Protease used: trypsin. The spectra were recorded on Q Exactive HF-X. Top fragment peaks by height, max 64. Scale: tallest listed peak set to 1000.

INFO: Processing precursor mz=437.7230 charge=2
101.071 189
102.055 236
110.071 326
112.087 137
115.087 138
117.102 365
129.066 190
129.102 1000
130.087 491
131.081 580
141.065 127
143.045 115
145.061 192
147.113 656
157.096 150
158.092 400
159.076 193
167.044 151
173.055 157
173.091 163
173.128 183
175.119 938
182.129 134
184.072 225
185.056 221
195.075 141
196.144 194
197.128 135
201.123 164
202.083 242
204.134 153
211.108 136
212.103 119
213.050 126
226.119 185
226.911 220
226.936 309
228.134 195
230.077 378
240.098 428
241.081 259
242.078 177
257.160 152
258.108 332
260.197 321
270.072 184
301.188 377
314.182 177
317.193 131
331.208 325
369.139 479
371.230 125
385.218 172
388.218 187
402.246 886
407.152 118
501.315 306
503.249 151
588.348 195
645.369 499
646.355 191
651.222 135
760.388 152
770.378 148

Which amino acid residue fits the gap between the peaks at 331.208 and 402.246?
The difference is 71.038, which corresponds to alanine (A), residue mass 71.037.

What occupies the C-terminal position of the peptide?
Residue: arginine (R).

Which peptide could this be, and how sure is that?
NDGSVAGVR [0.99]

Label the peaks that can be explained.
175.119: y1, 331.208: y3, 402.246: y4, 501.315: y5, 588.348: y6, 645.369: y7, 760.388: y8, 230.077: b2, 158.092: y1-NH3, 257.160: y2-NH3, 314.182: y3-NH3, 385.218: y4-NH3, 213.050: b2-NH3, 270.072: b3-NH3, 202.083: a2, 228.134: internal-VAG, 112.087: imm(R-NH3)

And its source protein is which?
CAP-Gly domain-containing linker protein 1 (CLIP1, P30622), residues 99 to 107.